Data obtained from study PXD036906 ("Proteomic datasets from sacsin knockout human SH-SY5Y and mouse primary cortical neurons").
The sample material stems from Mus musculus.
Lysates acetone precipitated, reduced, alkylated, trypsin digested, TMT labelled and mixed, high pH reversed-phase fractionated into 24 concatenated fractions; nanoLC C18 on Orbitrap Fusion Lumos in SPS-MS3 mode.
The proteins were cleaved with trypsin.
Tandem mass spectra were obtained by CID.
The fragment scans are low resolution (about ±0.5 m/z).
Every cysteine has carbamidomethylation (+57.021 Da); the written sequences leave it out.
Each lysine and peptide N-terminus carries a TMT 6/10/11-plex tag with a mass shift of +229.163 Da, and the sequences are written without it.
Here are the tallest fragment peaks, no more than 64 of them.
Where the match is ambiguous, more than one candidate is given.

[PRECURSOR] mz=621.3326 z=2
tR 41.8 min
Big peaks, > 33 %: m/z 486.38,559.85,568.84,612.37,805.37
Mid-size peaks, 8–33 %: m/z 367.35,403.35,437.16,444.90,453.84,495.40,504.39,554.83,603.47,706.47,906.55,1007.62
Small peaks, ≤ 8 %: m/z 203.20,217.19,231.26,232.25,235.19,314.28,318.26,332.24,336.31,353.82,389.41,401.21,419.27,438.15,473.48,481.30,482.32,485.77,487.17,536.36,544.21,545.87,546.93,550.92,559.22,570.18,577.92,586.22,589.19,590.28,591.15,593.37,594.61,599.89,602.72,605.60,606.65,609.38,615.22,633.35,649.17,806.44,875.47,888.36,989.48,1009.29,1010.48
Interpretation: HPELVTTES (prob. 99%)
Modified residues: only the fixed ones
Formula: C51[13C]4H89N12[15N]O19
Calculated mass: 1240.6502 Da
Precursor mass error: +0.3 ppm
Share of listed intensity explained: 73%
Bonds covered: 7 of 8
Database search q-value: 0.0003
From protein: SEC14 domain and spectrin repeat-containing protein 1 (Sestd1, Q80UK0)
Organism: Mus musculus
Observed mass: 1240.651 Da
Order not shown by the fragments: P2-E3
Annotated peaks:
| m/z | ion |
|---|---|
| 217.19 | y2-H2O |
| 235.19 | y2 |
| 318.26 | y3-H2O |
| 336.31 | y3 |
| 367.35 | b1 |
| 403.35 | b5²⁺ |
| 419.27 | y4-H2O |
| 437.16 | y4 |
| 438.15 | y4 iso1 |
| 444.90 | b6-H2O²⁺ |
| 453.84 | b6²⁺ |
| 495.40 | b7-H2O²⁺ |
| 504.39 | b7²⁺ |
| 536.36 | y5 |
| 559.85 | b8-H2O²⁺ |
| 568.84 | b8²⁺ |
| 593.37 | b3 |
| 612.37 | p-H2O²⁺ |
| 706.47 | b4 |
| 805.37 | b5 |
| 806.44 | b5 iso1 |
| 875.47 | y8 |
| 906.55 | b6 |
| 1007.62 | b7 |